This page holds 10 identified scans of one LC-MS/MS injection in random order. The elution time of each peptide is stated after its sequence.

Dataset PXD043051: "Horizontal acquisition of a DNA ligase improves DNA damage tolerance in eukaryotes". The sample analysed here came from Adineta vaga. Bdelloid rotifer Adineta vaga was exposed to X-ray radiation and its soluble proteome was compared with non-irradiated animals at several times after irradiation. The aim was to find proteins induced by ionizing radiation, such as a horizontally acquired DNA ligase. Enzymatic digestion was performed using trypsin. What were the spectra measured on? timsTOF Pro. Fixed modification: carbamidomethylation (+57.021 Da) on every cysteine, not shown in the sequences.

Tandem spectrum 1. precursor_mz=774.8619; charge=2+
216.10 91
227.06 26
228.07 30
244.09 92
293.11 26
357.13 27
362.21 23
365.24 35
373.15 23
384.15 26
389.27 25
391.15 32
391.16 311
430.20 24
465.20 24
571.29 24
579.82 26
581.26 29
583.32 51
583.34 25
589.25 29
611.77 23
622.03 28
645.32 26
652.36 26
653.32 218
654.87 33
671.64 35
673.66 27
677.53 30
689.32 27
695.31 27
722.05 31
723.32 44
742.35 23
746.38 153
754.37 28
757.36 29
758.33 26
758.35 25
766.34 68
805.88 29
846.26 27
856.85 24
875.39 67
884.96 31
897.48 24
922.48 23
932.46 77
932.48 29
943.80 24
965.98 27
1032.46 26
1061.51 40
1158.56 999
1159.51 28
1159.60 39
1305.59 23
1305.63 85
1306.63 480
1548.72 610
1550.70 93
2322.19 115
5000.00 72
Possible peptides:
1) NEFPEWYEGLHK [firm]
Assignments:
* 216.10 = a2
* 244.09 = b2
* 293.11 = int(YE)
* 373.15 = b3-18
* 391.16 = b3
* 583.32 = y5
* 653.32 = y10^2
* 746.38 = y6
* 766.34 = parent-17^2
* 932.46 = y7
* 1061.51 = y8
* 1158.56 = y9
* 1305.63 = y10
* 1548.72 = parent
RT: 52.2 min

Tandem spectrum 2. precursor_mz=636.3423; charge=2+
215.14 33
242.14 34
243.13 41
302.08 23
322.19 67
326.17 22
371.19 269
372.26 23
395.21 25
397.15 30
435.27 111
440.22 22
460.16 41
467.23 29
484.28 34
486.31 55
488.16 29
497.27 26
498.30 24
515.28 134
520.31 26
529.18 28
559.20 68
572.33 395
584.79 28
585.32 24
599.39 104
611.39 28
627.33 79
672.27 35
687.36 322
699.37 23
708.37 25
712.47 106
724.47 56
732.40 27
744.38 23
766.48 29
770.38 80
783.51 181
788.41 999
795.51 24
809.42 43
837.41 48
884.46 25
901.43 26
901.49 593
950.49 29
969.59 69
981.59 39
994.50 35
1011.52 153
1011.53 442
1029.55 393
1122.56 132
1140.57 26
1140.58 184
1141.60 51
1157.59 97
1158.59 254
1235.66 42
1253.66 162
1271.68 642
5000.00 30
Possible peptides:
1) LEQITDHIFR [firm]
Assignments:
* 215.14 = a2
* 243.13 = b2
* 322.19 = y2
* 371.19 = b3
* 435.27 = y3
* 467.23 = int(ITDH)
* 484.28 = b4
* 515.28 = y8^2
* 572.33 = y4
* 585.32 = b5
* 627.33 = parent-18^2
* 687.36 = y5
* 788.41 = y6
* 809.42 = a7
* 837.41 = b7
* 884.46 = y7-17
* 901.49 = y7
* 950.49 = b8
* 1011.53 = y8-18
* 1029.55 = y8
* 1140.58 = y9-18
* 1158.59 = y9
* 1271.68 = parent
RT: 46.5 min

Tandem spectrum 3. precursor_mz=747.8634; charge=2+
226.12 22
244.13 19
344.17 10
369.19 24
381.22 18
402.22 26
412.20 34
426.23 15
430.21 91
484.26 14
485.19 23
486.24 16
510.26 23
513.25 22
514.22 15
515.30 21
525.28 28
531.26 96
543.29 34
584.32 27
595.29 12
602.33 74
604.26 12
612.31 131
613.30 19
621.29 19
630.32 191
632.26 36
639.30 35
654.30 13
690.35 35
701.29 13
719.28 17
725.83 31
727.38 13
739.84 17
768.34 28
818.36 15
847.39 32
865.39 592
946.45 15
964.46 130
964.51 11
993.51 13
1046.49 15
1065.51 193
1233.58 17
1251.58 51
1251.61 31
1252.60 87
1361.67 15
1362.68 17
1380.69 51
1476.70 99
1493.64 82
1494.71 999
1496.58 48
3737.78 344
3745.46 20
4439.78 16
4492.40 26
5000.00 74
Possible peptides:
1) DKWSIPEEEFSK [firm]
Assignments:
* 226.12 = b2-18
* 244.13 = b2
* 381.22 = y3
* 402.22 = a3
* 412.20 = b3-18
* 430.21 = b3
* 484.26 = int(WSIP)
* 485.19 = int(PEEE)
* 510.26 = y4
* 515.30 = int(KWSI)
* 602.33 = a5
* 612.31 = b5-18
* 613.30 = b5-17
* 621.29 = y5-18
* 630.32 = b5
* 632.26 = int(PEEEF)
* 639.30 = y5
* 690.35 = y11^2
* 727.38 = b6
* 768.34 = y6
* 847.39 = y7-18
* 865.39 = y7
* 1065.51 = y9
* 1233.58 = y10-18
* 1251.58 = y10
* 1361.67 = y11-18
* 1362.68 = y11-17
* 1494.71 = parent
RT: 44.6 min

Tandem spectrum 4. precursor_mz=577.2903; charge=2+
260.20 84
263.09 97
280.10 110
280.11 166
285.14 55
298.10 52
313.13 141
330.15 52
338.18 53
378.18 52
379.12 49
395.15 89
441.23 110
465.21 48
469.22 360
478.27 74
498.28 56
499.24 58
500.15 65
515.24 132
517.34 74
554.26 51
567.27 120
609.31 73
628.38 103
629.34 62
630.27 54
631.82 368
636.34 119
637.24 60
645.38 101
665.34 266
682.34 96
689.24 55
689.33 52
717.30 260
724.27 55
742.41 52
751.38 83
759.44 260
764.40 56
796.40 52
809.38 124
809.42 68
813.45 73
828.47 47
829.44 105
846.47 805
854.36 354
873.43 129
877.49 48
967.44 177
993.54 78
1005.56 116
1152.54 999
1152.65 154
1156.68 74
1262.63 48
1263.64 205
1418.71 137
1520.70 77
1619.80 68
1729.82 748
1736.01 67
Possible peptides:
1) CFSNQSVALK [firm]
Assignments:
* 260.20 = y2
* 280.11 = a2
* 395.15 = b3
* 517.34 = y5
* 628.38 = y6-17
* 637.24 = b5
* 645.38 = y6
* 724.27 = b6
* 742.41 = y7-17
* 759.44 = y7
* 828.47 = y8-18
* 829.44 = y8-17
* 846.47 = y8
* 993.54 = y9
RT: 26.7 min

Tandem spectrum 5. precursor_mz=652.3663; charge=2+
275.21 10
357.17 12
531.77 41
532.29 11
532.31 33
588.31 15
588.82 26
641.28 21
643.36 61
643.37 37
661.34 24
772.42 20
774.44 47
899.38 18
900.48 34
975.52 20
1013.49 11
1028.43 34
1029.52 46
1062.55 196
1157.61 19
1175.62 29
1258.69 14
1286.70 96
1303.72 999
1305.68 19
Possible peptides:
1) KISSNLEQEKK [firm]
Assignments:
* 275.21 = y2
* 531.77 = y9^2
* 532.31 = y4
* 588.31 = y10^2
* 643.36 = parent-18^2
* 643.37 = b6
* 661.34 = y5
* 772.42 = b7
* 774.44 = y6
* 900.48 = b8
* 975.52 = y8
* 1029.52 = b9
* 1062.55 = y9
* 1157.61 = b10
* 1175.62 = y10
* 1303.72 = parent
RT: 2.8 min

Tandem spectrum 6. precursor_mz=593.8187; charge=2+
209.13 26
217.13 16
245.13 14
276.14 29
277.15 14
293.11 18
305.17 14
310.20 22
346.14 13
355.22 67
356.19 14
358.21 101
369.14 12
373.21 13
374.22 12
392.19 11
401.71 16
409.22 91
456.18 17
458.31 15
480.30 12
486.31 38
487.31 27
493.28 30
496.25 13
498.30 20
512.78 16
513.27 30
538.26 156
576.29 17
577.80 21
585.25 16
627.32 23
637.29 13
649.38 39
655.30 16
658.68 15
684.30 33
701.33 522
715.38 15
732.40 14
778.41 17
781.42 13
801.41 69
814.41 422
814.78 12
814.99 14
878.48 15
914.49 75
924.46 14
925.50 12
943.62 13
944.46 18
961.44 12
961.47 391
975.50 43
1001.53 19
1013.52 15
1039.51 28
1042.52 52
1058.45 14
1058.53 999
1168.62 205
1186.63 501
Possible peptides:
1) KPFIYEYAR [firm]
Assignments:
* 209.13 = b2-17
* 217.13 = int(PF-28)
* 245.13 = int(PF)
* 293.11 = int(YE)
* 355.22 = b3-18
* 356.19 = b3-17
* 358.21 = int(PFI)
* 392.19 = y3-17
* 409.22 = y3
* 456.18 = int(YEY)
* 486.31 = b4
* 538.26 = y4
* 649.38 = b5
* 684.30 = y5-17
* 701.33 = y5
* 778.41 = b6
* 814.41 = y6
* 924.46 = b7-17
* 944.46 = y7-17
* 961.47 = y7
* 1058.53 = y8
* 1186.63 = parent
RT: 31.1 min

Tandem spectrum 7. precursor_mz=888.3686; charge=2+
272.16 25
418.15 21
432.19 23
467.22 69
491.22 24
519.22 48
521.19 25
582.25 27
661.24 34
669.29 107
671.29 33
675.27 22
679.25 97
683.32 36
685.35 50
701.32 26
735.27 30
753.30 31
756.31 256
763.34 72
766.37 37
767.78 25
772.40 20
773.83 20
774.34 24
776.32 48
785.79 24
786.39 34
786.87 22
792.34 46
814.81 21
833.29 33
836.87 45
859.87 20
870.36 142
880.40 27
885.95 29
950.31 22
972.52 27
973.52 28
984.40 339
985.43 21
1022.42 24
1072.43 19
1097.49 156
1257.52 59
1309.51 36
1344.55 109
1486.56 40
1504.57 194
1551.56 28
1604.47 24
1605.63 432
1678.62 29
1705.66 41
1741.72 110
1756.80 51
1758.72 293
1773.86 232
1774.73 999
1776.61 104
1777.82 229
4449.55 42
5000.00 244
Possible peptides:
1) GITCSCLNNSSDEYR [firm]
Assignments:
* 272.16 = b3
* 432.19 = b4
* 467.22 = y3
* 519.22 = b5
* 582.25 = y4
* 661.24 = b6-18
* 669.29 = y5
* 679.25 = b6
* 756.31 = y6
* 774.34 = b7-18
* 792.34 = b7
* 859.87 = y14^2
* 870.36 = y7
* 984.40 = y8
* 1097.49 = y9
* 1257.52 = y10
* 1309.51 = b12
* 1344.55 = y11
* 1486.56 = y12-18
* 1504.57 = y12
* 1605.63 = y13
RT: 30.8 min

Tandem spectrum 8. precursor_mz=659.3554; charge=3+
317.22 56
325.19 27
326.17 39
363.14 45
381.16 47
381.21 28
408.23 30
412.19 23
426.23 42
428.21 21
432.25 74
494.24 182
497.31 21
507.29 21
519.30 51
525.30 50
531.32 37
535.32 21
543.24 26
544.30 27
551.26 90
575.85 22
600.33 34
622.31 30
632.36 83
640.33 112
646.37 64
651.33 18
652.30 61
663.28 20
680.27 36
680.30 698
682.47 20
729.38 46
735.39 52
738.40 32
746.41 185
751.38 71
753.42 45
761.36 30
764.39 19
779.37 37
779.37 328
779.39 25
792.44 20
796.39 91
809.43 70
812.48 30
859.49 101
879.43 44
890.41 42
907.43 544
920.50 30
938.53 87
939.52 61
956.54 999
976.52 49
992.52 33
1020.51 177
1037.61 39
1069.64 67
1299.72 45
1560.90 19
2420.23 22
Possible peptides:
1) HDQIGEVQIPLNTVDLGK [firm]
Assignments:
* 317.22 = y3
* 325.19 = int(PLN)
* 363.14 = b3-18
* 381.16 = b3
* 426.23 = int(PLNT)
* 428.21 = int(QIGE)
* 432.25 = y4
* 494.24 = b4
* 525.30 = int(PLNTV)
* 531.32 = y5
* 535.32 = y10^2
* 551.26 = b5
* 632.36 = y6
* 640.33 = int(PLNTVD)
* 652.30 = a6
* 663.28 = b6-17
* 680.30 = b6
* 729.38 = y7-17
* 746.41 = y7
* 751.38 = a7
* 761.36 = b7-18
* 764.39 = b14-17^2
* 779.37 = b7
* 859.49 = y8
* 879.43 = a8
* 890.41 = b8-17
* 907.43 = b8
* 938.53 = y9-18
* 939.52 = y9-17
* 956.54 = y9
* 992.52 = a9
* 1020.51 = b9
* 1069.64 = y10
RT: 67.7 min

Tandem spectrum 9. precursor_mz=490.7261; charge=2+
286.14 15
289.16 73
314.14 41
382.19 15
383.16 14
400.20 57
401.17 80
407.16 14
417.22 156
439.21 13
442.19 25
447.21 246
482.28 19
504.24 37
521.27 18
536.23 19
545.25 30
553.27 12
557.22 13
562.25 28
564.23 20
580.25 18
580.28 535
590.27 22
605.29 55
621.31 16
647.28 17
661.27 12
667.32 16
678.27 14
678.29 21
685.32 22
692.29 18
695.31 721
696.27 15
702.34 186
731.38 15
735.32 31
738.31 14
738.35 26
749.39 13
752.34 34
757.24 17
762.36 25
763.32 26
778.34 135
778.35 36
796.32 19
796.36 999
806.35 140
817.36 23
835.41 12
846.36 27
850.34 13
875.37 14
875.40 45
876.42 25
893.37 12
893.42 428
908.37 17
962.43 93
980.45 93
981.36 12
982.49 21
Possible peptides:
1) SPTDYQGGR [firm]
Assignments:
* 286.14 = b3
* 289.16 = y3
* 314.14 = int(PTD)
* 383.16 = b4-18
* 400.20 = y4-17
* 401.17 = b4
* 407.16 = int(DYQ)
* 417.22 = y4
* 447.21 = y8^2
* 536.23 = a5
* 564.23 = b5
* 580.28 = y5
* 678.29 = y6-17
* 692.29 = b6
* 695.31 = y6
* 778.35 = y7-18
* 796.36 = y7
* 806.35 = b8
* 875.40 = y8-18
* 893.42 = y8
* 980.45 = parent
RT: 5.5 min

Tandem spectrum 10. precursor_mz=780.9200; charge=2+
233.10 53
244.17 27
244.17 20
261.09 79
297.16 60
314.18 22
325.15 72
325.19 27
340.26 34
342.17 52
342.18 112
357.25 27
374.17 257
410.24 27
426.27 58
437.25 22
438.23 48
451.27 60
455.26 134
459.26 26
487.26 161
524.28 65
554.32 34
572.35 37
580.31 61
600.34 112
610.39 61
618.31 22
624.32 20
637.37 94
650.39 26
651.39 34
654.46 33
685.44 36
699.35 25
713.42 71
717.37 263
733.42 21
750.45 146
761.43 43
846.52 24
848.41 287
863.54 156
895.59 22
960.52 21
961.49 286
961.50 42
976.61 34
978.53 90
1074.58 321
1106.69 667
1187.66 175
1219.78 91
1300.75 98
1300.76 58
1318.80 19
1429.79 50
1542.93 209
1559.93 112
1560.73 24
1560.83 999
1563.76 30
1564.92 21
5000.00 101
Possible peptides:
1) MELLLLMHELYR [firm]
Assignments:
* 233.10 = a2
* 261.09 = b2
* 340.26 = int(LLL)
* 374.17 = b3
* 451.27 = y3
* 459.26 = a4
* 487.26 = b4
* 572.35 = a5
* 580.31 = y4
* 600.34 = b5
* 685.44 = a6
* 713.42 = b6
* 717.37 = y5
* 848.41 = y6
* 961.49 = y7
* 1074.58 = y8
* 1187.66 = y9
* 1300.75 = y10
* 1429.79 = y11
* 1560.83 = parent
RT: 84.8 min